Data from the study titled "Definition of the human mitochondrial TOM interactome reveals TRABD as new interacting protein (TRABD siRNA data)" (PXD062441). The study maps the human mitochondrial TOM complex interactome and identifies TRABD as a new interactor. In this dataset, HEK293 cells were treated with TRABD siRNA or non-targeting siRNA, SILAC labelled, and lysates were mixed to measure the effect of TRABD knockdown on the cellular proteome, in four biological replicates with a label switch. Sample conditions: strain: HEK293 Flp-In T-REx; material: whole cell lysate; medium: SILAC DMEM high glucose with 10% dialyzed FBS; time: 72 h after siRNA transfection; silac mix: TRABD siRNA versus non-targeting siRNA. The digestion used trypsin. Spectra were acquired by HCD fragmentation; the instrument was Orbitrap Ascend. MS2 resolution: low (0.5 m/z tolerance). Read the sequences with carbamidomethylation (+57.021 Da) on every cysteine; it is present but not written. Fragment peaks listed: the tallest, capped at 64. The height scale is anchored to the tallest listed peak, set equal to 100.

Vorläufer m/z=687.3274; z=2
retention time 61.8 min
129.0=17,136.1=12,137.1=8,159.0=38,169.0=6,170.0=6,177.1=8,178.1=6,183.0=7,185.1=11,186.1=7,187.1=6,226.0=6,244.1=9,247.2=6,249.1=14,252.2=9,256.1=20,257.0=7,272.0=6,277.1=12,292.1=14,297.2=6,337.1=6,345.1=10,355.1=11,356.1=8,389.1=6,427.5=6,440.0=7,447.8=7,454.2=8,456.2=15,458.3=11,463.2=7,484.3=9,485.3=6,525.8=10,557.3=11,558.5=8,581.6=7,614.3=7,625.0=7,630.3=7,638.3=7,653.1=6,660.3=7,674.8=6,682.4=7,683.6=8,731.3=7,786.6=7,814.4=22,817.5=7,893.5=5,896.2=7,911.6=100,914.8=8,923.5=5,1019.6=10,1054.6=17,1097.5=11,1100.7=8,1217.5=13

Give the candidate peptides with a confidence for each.
1. EFWPQEVWSR(+10.01), 99%

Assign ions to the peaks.
imm W = 159.0; y1 = 185.1; a2 = 249.1; y2 = 272.0; b2 = 277.1; y7(2+) = 456.2; y3 = 458.3; b3 = 463.2; y4 = 557.3; a5 = 660.3; y6 = 814.4; b6 = 817.5; y7-H2O = 893.5; y7 = 911.6; y8 = 1097.5

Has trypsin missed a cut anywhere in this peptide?
Zero.